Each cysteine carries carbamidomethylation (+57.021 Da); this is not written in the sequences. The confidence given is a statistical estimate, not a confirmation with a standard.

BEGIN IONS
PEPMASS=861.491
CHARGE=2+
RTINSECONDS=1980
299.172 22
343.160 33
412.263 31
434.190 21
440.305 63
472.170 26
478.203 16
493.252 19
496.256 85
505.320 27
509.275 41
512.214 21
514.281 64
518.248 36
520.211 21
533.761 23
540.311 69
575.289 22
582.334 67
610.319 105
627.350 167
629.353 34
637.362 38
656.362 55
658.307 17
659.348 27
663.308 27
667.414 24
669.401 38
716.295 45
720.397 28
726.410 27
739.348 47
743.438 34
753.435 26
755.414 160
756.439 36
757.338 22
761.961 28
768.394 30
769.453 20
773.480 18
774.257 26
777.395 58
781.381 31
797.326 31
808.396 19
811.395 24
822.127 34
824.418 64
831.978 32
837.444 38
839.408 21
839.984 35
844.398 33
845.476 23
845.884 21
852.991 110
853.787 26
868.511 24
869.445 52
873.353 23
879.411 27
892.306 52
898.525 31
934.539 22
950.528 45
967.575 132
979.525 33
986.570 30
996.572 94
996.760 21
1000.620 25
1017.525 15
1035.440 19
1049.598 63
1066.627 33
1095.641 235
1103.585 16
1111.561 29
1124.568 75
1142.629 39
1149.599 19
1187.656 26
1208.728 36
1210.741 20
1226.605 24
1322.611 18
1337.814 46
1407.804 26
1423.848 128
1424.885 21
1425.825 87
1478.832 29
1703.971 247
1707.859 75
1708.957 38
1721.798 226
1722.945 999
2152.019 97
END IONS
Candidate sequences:
  QAVSQIVQIVDTPVPK (confidence 0.99)
Modifications: none
Molecular formula: C77H132N20O24
Theoretical neutral mass: 1720.9723 Da
Cleavages seen: 7 of 15
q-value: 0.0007
Protein's organism: Phytophthora nicotianae
Residues the ladder does not order: Q1-V3, S4-Q5, I9-V10, D11-V14, P15-K16
Labelled peaks: 299.17 (b3), 496.26 (b5-H2O), 610.32 (b6-NH3), 627.35 (b6), 656.36 (y6), 726.41 (b7), 753.44 (y14-NH3++), 837.44 (b8-NH3), 852.99 (p-NH3++), 868.51 (y8), 950.53 (b9-NH3), 996.57 (y9), 1049.60 (b10-NH3), 1066.63 (b10), 1095.64 (y10), 1208.73 (y11), 1478.83 (b14)

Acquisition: Species sampled: Phytophthora nicotianae. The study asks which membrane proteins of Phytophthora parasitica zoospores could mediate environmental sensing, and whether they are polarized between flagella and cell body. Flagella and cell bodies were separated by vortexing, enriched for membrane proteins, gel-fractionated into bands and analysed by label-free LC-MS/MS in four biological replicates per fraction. Experimental condition: material: zoospore flagella membrane fraction; time: zoospore stage; medium: V8 liquid medium, then 2% water agar for 7 days, zoospores released in water; extract: membrane-enriched (Mem-PER), SDS-PAGE gel band in-gel tryptic digest. Peptides were generated by digestion with trypsin. The data come from timsTOF Pro.